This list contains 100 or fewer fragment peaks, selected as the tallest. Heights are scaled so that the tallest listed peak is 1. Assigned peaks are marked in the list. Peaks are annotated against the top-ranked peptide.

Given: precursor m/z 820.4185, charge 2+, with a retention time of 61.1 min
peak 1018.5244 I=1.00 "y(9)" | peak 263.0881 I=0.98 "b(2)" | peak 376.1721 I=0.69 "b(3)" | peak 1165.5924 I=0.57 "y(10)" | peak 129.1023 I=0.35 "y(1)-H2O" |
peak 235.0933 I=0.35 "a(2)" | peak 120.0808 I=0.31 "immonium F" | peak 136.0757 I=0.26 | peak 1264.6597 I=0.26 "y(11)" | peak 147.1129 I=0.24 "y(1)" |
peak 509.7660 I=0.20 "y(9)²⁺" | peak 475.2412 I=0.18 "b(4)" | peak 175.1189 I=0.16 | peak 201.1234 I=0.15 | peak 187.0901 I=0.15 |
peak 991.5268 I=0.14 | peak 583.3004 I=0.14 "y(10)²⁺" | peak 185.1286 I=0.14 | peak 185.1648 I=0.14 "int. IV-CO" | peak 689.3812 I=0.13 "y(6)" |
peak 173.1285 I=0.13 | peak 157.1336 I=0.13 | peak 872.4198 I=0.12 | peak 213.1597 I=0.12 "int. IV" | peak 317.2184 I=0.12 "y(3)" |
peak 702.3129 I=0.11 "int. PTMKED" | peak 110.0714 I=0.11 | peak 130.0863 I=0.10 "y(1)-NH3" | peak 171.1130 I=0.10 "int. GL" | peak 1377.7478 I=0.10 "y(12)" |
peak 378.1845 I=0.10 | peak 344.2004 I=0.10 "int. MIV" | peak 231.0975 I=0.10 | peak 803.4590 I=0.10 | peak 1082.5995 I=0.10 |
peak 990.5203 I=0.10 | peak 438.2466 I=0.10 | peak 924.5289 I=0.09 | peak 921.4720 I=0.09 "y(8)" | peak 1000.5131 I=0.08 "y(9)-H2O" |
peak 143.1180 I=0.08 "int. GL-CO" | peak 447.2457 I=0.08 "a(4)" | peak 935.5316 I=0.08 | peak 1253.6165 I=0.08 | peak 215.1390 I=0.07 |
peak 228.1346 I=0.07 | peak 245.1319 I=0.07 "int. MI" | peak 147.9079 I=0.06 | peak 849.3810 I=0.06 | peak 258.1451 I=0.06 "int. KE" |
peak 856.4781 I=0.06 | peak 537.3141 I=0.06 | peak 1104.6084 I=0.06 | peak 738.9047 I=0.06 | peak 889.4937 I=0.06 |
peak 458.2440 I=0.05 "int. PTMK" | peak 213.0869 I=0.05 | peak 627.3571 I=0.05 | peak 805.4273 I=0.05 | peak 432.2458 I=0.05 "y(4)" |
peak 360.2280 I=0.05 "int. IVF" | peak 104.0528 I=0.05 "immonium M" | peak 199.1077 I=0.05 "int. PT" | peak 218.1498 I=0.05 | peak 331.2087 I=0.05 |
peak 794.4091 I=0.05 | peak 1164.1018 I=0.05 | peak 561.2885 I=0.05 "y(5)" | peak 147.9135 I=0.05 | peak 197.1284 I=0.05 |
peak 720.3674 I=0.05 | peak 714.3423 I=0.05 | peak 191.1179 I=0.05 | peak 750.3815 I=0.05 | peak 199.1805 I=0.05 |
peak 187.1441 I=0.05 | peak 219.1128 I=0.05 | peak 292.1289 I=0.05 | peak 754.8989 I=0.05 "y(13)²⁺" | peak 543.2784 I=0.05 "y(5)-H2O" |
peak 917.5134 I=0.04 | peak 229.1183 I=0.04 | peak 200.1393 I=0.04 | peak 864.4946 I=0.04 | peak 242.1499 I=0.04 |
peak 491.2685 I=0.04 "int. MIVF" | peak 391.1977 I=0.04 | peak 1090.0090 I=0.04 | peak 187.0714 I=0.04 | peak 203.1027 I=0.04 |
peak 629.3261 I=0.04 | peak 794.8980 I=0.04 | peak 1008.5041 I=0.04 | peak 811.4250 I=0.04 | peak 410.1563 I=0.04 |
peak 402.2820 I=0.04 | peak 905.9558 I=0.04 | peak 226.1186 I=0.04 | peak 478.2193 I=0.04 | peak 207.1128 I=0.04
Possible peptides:
  MMIVFPTMKEDGLK - near certain, 99%
Calculated monoisotopic mass: 1638.8183 Da
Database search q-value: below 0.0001
Taxon: Sulfurospirillum multivorans
Stretches of unproven order: T7-M8, G12-L13

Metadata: The study covers Sulfurospirillum multivorans and Sulfurospirillum cavolei NBRC 109482. Experimental condition: material: cells; extract: crude extract, short SDS gel cleanup. The peptides come from proteins digested with trypsin. Run on Orbitrap Fusion, fragmented with HCD.